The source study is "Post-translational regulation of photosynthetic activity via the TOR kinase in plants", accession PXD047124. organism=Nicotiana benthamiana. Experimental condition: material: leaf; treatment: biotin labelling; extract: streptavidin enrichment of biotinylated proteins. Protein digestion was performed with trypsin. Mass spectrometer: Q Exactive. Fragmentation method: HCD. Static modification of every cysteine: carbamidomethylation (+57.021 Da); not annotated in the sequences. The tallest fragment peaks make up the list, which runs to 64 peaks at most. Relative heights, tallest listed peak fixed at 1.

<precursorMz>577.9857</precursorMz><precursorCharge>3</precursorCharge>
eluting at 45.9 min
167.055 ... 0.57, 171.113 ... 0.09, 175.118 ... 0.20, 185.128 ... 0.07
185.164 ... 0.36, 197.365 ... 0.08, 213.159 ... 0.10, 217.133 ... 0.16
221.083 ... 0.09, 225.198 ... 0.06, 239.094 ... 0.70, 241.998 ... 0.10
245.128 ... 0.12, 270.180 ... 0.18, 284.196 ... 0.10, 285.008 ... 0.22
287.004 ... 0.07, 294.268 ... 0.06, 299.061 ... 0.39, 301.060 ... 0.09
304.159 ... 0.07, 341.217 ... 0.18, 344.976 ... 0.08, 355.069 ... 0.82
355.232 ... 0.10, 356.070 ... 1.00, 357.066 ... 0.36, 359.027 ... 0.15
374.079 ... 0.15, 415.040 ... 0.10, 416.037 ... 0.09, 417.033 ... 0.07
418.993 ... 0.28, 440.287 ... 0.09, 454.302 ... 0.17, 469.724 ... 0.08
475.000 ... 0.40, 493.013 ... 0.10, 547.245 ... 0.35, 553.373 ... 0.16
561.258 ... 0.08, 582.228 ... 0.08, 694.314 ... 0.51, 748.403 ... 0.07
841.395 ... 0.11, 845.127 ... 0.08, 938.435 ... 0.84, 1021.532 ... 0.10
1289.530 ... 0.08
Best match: VIGLVAIQPFFGGEER (confidence 98%)
PTMs: none | Precursor error: -0.2 ppm | Intensity explained: 30% | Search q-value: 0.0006 | Neutral mass: 1730.935 Da | Residues whose order the peaks leave open: V1-I2, L4-A6, I7-Q8, P9-F10, G12-E14
Annotated peaks:
167.055 ... 0.57 <?>, 171.113 ... 0.09 <?>, 175.118 ... 0.20 <y1+>, 185.128 ... 0.07 <?>
185.164 ... 0.36 <a2+>, 197.365 ... 0.08 <?>, 213.159 ... 0.10 <b2+>, 217.133 ... 0.16 <?>
221.083 ... 0.09 <?>, 225.198 ... 0.06 <?>, 239.094 ... 0.70 <?>, 241.998 ... 0.10 <?>
245.128 ... 0.12 <?>, 270.180 ... 0.18 <b3+>, 284.196 ... 0.10 <IGL internal>, 285.008 ... 0.22 <?>
287.004 ... 0.07 <?>, 294.268 ... 0.06 <?>, 299.061 ... 0.39 <?>, 301.060 ... 0.09 <?>
304.159 ... 0.07 <y2+>, 341.217 ... 0.18 <GLVA internal>, 344.976 ... 0.08 <?>, 355.069 ... 0.82 <?>
355.232 ... 0.10 <?>, 356.070 ... 1.00 <?>, 357.066 ... 0.36 <?>, 359.027 ... 0.15 <?>
374.079 ... 0.15 <?>, 415.040 ... 0.10 <?>, 416.037 ... 0.09 <?>, 417.033 ... 0.07 <?>
418.993 ... 0.28 <?>, 440.287 ... 0.09 <?>, 454.302 ... 0.17 <?>, 469.724 ... 0.08 <y8++>
475.000 ... 0.40 <?>, 493.013 ... 0.10 <?>, 547.245 ... 0.35 <y5+>, 553.373 ... 0.16 <b6+>
561.258 ... 0.08 <?>, 582.228 ... 0.08 <?>, 694.314 ... 0.51 <y6+>, 748.403 ... 0.07 <?>
841.395 ... 0.11 <?>, 845.127 ... 0.08 <?>, 938.435 ... 0.84 <y8+>, 1021.532 ... 0.10 <?>
1289.530 ... 0.08 <?>